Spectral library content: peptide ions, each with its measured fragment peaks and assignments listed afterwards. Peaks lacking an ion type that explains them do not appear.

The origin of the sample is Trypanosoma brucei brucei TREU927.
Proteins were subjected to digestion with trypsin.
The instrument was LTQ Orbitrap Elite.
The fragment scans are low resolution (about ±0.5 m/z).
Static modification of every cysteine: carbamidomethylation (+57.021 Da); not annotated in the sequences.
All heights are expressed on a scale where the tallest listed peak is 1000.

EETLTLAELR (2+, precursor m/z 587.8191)
```
mz 175.12 intens 76 <y1+>
mz 241.11 intens 42 <b2-H2O+>
mz 259.13 intens 73 <b2+>
mz 288.21 intens 202 <y2+>
mz 342.07 intens 108 <b3-H2O+>
mz 417.31 intens 435 <y3+>
mz 488.31 intens 1000 <y4+>
mz 489.42 intens 119 <y4+ isotope>
mz 578.75 intens 223 <parent-H2O++>
mz 601.37 intens 708 <y5+>
mz 602.41 intens 69 <y5+ isotope>
mz 669.44 intens 132 <b6-H2O+>
mz 687.40 intens 97 <b6+>
mz 702.46 intens 897 <y6+>
mz 703.46 intens 381 <y6+ isotope>
mz 740.44 intens 407 <b7-H2O+>
mz 741.51 intens 93 <b7-H2O+ isotope>
mz 869.53 intens 91 <b8-H2O+>
mz 887.61 intens 38 <b8+>
mz 916.64 intens 126 <y8+>
mz 917.54 intens 50 <y8+ isotope>
```
Posterior probability: 0.99